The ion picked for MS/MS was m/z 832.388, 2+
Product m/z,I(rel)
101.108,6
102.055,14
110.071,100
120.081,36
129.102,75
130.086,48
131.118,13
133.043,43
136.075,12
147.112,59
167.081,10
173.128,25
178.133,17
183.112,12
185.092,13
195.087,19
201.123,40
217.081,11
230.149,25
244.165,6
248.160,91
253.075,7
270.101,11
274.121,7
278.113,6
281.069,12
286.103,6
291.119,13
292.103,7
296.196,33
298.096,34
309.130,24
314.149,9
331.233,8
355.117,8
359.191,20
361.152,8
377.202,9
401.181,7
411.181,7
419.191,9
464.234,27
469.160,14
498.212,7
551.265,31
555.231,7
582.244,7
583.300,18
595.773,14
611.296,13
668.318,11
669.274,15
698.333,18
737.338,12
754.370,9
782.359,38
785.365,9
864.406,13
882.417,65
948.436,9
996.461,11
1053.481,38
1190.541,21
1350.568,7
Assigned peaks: 147.112 [y1 +K]; 248.160 [y2 +T]; 377.202 [y3 +E]; 464.234 [y4 +S]; 551.265 [y5 +S]; 698.333 [y6 +F]; 785.365 [y7 +S]; 882.417 [y8 +P]; 996.461 [y9 +N]; 1053.481 [y10 +G]; 1190.541 [y11 +H]; 595.773 [y11^2]; 1350.568 [y12 +C[+57.0215]]; 201.123 [b2 +IS]; 611.296 [b5 +LC[+57.0215]H]; 668.318 [b6 +G]; 782.359 [b7 +N]; 129.102 [y1-H2O]; 130.086 [y1-NH3]; 230.149 [y2-H2O]; 359.191 [y3-H2O]; 864.406 [y8-H2O]; 183.112 [b2-H2O]; 296.196 [b3-H2O]; 948.436 [b9-H2O]; 173.128 [a2]; 583.300 [a5]; 167.081 [int PS-H2O]; 185.092 [int PS]; 195.087 [int HG]; 217.081 [int SE]; 270.101 [int C[+57.0215]H-CO]; 274.121 [int LC[+57.0215]]; 298.096 [int C[+57.0215]H]; 309.130 [int HGN]; 355.117 [int C[+57.0215]HG]; 361.152 [int SLC[+57.0215]]; 411.181 [int LC[+57.0215]H]; 419.191 [int PSFS]; 469.160 [int C[+57.0215]HGN]; 498.212 [int SLC[+57.0215]H]; 101.108 [immonium K]; 102.055 [immonium E]; 110.071 [immonium H]; 120.081 [immonium F]; 133.043 [immonium C(cam)]
Leading candidate: ISLC[+57.0215]HGNPSFSSETK (99%)
PTMs: carbamidomethylation on C4; Calculated monoisotopic mass: 1662.7672 Da; Bonds covered: 13 of 14; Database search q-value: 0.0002; Species: Rattus norvegicus; Precursor neutral mass: 1662.761 Da; Order taken from the database: I1-S2

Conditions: Species of origin: Rattus norvegicus. Scent marks, urine or clitoral gland extracts diluted in 25 mM ammonium bicarbonate, in-solution trypsin digestion; nanoLC C18 (50 cm) 3-40% acetonitrile gradient, Q Exactive or Q Exactive HF, DDA top-10 HCD, label-free quantification. Recorded for this sample: method: nanoLC-MS/MS, data-dependent acquisition, label-free. The sample was digested using trypsin.